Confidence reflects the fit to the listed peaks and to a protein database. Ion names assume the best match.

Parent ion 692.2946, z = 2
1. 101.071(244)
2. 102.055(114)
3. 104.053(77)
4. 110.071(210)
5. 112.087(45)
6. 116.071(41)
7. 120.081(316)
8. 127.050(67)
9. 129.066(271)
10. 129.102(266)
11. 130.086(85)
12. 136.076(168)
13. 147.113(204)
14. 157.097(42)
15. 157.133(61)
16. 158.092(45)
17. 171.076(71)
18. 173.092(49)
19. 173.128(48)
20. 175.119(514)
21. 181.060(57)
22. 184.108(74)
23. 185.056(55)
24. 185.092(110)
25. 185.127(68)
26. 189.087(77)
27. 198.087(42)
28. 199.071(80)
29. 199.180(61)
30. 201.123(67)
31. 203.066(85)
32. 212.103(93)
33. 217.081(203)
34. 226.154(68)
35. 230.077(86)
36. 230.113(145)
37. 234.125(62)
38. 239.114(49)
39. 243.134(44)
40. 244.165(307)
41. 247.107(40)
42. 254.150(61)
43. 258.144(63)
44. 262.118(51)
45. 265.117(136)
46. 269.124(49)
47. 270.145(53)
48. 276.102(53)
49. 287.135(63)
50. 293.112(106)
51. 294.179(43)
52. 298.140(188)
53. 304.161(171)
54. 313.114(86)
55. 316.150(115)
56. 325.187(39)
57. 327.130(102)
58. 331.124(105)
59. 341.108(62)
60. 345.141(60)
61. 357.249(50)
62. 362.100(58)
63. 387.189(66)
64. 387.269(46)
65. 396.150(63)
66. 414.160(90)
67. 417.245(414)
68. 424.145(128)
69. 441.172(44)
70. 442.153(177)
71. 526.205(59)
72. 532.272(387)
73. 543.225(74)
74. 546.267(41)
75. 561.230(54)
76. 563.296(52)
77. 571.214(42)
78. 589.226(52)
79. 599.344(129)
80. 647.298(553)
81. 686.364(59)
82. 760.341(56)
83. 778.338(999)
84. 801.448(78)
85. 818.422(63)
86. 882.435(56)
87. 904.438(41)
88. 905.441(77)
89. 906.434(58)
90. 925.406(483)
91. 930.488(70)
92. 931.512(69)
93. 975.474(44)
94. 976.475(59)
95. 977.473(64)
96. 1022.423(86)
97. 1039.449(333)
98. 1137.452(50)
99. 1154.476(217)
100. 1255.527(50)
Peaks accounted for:
- 101.071: a2
- 102.055: E immonium
- 104.053: M immonium
- 112.087: R-NH3 immonium
- 120.081: F immonium
- 129.066: b2
- 158.092: y1-NH3
- 173.092: internal AT
- 175.119: y1
- 189.087: internal TD-CO
- 199.071: internal TD-H2O
- 212.103: b3-H2O
- 217.081: internal TD
- 230.077: internal DN
- 230.113: b3
- 234.125: internal NF-CO
- 243.134: internal IE
- 262.118: internal NF
- 287.135: y2-NH3
- 304.161: y2
- 313.114: internal TDN-H2O
- 327.130: b4-H2O
- 331.124: internal TDN
- 345.141: b4
- 362.100: internal MDD
- 417.245: y3
- 441.172: b5-H2O
- 442.153: b5-NH3
- 532.272: y4
- 589.226: b6-NH3
- 647.298: y5
- 778.338: y6
- 925.406: y7
- 1022.423: y8-NH3
- 1039.449: y8
- 1137.452: y9-NH3
- 1154.476: y9
- 1255.527: y10
Assignment: GATDNFMDDIER
Confidence: very high, 99%
Protein match: T-complex protein 1 subunit theta (CCT8, Q7K3J0) | Precursor neutral mass: 1382.575 Da | Order not fixed by the main ion series: G1-A2

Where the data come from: Organism of origin: Drosophila melanogaster. The digestion used trypsin. Note that the data were acquired on Q Exactive with HCD fragmentation.